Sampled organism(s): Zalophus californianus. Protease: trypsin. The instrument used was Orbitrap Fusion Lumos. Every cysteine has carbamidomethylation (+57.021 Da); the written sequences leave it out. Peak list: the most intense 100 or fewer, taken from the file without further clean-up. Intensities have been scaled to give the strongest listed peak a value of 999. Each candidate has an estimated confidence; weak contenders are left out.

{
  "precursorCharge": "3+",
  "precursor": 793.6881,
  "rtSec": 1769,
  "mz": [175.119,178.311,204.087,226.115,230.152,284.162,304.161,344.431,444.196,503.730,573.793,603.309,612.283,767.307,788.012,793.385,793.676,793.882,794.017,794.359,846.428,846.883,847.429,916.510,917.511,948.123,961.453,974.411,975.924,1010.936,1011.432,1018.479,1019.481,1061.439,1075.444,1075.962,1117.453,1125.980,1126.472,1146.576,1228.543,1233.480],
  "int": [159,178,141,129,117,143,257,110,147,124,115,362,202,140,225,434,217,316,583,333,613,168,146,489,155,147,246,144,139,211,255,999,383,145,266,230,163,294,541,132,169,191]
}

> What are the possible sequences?
KTEAEEEEDGDKGDGSVGLEER
How sure: almost certain
Also possible: none close

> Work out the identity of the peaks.
175.119: y1+ | 230.152: b2+ | 304.161: y2+ | 573.793: y11++ | 603.309: y5+ | 767.307: b14++ | 788.012: precursor-NH3+++ | 846.428: y8+ | 847.429: y8+ 13C | 961.453: y9+ | 1010.936: y19++ | 1011.432: y19++ 13C | 1018.479: y10+ | 1019.481: y10+ 13C | 1061.439: b9+ | 1075.444: y20++ | 1117.453: y21-NH3++ | 1125.980: y21++ | 1126.472: y21++ 13C | 1146.576: y11+ | 1233.480: b11+

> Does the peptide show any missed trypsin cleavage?
Yes, 2; the enzyme did not cut after K1 and K12.

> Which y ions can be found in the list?
y1, y2, y5, y8, y9, y10, y11, y19, y20 and y21.

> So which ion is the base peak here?
mz=1018.479; ion=y10+; description=the last 10 residues (GDGSVGLEER), charge 1+